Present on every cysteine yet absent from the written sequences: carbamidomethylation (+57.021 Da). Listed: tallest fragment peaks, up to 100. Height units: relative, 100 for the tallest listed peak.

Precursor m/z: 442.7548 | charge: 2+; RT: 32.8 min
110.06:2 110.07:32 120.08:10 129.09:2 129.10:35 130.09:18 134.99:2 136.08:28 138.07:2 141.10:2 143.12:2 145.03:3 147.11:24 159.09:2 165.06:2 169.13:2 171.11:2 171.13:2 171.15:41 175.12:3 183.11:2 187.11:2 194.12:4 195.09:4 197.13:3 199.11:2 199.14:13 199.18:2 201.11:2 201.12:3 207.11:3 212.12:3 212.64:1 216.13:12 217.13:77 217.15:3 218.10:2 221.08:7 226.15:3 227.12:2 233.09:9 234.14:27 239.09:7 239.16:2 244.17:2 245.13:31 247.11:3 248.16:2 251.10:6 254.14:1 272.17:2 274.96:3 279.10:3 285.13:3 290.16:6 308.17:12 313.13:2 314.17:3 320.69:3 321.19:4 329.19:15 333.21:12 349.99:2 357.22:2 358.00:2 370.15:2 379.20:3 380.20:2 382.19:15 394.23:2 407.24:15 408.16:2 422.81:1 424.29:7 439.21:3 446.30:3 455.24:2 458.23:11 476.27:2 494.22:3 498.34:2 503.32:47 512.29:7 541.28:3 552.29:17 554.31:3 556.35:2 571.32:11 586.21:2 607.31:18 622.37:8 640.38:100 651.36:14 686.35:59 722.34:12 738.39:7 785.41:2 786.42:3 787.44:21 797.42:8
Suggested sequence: PFHGIVSK (0.99)
Mods: none
Chemical formula: C42H65N11O10
Theoretical neutral mass: 883.4916 Da
Explained intensity: 59%
Precursor neutral mass: 883.495 Da
Peak labels:
y1 +K	147.11
y2 +S	234.14
y3 +V	333.21
y4 +I	446.30
y5 +G	503.32
y6 +H	640.38
y6++	320.69
y7 +F	787.44
y7++	394.23
b2 +PF	245.13
b3 +H	382.19
b4 +G	439.21
b5 +I	552.29
b6 +V	651.36
b7 +S	738.39
y1-H2O	129.10
y1-NH3	130.09
y2-H2O	216.13
y6-H2O	622.37
b2-H2O	227.12
a2	217.13
internal-GI-CO	143.12
internal-GI	171.11
internal-VS	187.11
internal-HG	195.09
internal-FH	285.13
internal-HGI	308.17
internal-HGIV	407.24
H immonium	110.07
F immonium	120.08

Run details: The sample was obtained from Homo sapiens. Tandem mass spectra were obtained by HCD.